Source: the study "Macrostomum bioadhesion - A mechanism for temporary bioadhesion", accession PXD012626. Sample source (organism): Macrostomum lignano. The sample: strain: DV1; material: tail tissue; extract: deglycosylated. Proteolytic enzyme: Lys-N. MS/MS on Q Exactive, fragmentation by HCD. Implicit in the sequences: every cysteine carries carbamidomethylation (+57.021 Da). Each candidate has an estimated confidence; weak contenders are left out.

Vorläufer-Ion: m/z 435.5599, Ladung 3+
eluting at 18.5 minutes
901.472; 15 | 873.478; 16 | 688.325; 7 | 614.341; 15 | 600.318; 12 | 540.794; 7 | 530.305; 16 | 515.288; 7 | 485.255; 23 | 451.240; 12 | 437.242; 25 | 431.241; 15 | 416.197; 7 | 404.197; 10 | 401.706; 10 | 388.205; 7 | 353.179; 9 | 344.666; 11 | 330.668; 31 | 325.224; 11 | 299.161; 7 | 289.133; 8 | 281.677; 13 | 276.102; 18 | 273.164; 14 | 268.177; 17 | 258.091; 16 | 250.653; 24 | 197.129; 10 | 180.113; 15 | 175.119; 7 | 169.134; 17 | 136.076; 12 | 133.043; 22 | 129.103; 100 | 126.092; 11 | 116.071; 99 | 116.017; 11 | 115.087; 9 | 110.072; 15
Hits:
- KRYPCPVKCP - 0.99
Molecular formula: C57H93N17O14S2 | Monoisotopic mass: 1303.6529 Da | Intensity explained: 51% | Backbone bonds with an ion: 6 of 9 | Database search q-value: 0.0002 | Measured neutral mass: 1303.658 Da
Labelled peaks:
901.472; 15 (b7) | 873.478; 16 (a7) | 688.325; 7 (b5-NH3) | 614.341; 15 (?) | 600.318; 12 (y5) | 540.794; 7 (?) | 530.305; 16 (?) | 515.288; 7 (b8++) | 485.255; 23 (y4-H2O) | 451.240; 12 (b7++) | 437.242; 25 (?) | 431.241; 15 (b3-NH3) | 416.197; 7 (?) | 404.197; 10 (y3) | 401.706; 10 (b6++) | 388.205; 7 (int(VKC)) | 353.179; 9 (b5++) | 344.666; 11 (b5-NH3++) | 330.668; 31 (?) | 325.224; 11 (int(PVK)) | 299.161; 7 (?) | 289.133; 8 (?) | 281.677; 13 (?) | 276.102; 18 (y2) | 273.164; 14 (b4++) | 268.177; 17 (b2-NH3) | 258.091; 16 (y2-H2O) | 250.653; 24 (?) | 197.129; 10 (?) | 180.113; 15 (?) | 175.119; 7 (?) | 169.134; 17 (?) | 136.076; 12 (immonium Y) | 133.043; 22 (immonium C(cam)) | 129.103; 100 (?) | 126.092; 11 (?) | 116.071; 99 (y1) | 116.017; 11 (?) | 115.087; 9 (?) | 110.072; 15 (?)